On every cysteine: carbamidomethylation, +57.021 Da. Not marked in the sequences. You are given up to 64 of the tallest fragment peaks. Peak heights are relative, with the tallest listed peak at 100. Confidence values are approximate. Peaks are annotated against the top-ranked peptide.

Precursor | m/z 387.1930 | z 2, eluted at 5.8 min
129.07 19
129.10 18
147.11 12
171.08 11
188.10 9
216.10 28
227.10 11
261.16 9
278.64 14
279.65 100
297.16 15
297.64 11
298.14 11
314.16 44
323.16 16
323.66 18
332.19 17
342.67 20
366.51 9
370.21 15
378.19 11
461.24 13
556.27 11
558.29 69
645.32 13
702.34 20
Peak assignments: 129.07 = b2; 129.10 = y1-H2O; 147.11 = y1; 188.10 = a3; 216.10 = b3; 227.10 = internal PE; 261.16 = y2; 279.65 = y5++; 298.14 = internal PEA; 314.16 = y6-H2O++; 323.16 = y6++; 332.19 = y3; 342.67 = y7-H2O++; 378.19 = p-H2O++; 461.24 = y4; 558.29 = y5; 645.32 = y6; 702.34 = y7
Candidate peptides: {"AGSPEANK": "very strong"}
Modified residues: none | Elemental formula: C31H52N10O13 | Theoretical neutral mass: 772.3715 Da | Precursor error: -0.1 ppm | Residues the ladder does not order: none

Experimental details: Metaproteomic analysis of biological traces recovered from historical garments to identify proteins from humans, microbes and other organisms. Thirteen textile samples were analysed. The sample: material: biological traces on historical clothing; extract: SDS-PAGE single band, trypsin digest. Digest: trypsin. For these measurements the instrument was Orbitrap Astral.